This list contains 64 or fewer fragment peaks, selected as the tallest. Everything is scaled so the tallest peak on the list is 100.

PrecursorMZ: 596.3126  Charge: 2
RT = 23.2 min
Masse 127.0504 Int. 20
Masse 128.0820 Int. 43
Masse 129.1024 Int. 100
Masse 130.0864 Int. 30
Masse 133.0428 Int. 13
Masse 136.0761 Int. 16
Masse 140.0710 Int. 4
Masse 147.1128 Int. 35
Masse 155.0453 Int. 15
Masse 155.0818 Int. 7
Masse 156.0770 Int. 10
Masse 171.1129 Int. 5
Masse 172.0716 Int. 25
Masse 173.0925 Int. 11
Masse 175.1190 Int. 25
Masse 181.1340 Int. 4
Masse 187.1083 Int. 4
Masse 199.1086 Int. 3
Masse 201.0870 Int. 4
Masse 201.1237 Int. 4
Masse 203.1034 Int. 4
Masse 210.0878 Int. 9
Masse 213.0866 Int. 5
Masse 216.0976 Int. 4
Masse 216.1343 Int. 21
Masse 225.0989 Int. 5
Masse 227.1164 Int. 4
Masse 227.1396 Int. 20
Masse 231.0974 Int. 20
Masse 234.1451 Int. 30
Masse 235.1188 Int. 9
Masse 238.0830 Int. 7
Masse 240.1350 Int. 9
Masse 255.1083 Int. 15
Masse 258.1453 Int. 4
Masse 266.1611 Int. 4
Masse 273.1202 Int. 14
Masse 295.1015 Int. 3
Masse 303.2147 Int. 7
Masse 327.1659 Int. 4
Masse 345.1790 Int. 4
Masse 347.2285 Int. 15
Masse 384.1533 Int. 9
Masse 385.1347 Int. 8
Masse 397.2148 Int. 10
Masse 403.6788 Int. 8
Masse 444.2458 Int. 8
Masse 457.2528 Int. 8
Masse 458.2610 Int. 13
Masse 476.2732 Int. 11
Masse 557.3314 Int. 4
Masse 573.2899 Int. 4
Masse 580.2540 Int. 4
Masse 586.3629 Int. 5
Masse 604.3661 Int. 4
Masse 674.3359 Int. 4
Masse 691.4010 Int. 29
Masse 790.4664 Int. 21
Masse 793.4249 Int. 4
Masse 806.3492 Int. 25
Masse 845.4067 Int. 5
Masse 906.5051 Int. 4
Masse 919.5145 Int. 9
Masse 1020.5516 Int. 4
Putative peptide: GNTEVSKEISK
Reliability: 99%
Chemical formula: C49H86N14O20
Precursor mass error: -3.0 ppm
Explained intensity: 62%
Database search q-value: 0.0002
Species: Treponema denticola
Measured neutral mass: 1190.611 Da
Assignments:
- y1, 147.11
- y2, 234.15
- y3, 347.23
- y4, 476.27
- y5, 604.37
- y6, 691.40
- y7, 790.47
- y8, 919.51
- y9, 1020.55
- b2, 172.07
- b3, 273.12
- b8, 845.41
- y1-H2O, 129.10
- y1-NH3, 130.09
- y2-H2O, 216.13
- y4-H2O, 458.26
- y5-H2O, 586.36
- b2-NH3, 155.05
- b3-H2O, 255.11
- b4-H2O, 384.15
- b4-NH3, 385.13
- int VS, 187.11
- int IS, 201.12
- int TE-CO, 203.10
- int TE-H2O, 213.09
- int NT, 216.10
- int TE, 231.10
- int KE-H2O, 240.14
- int KE, 258.15
- int SKE-H2O, 327.17
- int SKE, 345.18
- int EVSK, 444.25

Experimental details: The sample was taken from Treponema denticola ATCC 35405. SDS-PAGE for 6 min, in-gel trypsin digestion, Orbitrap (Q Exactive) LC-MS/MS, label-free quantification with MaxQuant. Sample conditions: strain: ATCC 35405. Digestion protease: trypsin. MS/MS acquired on Q Exactive.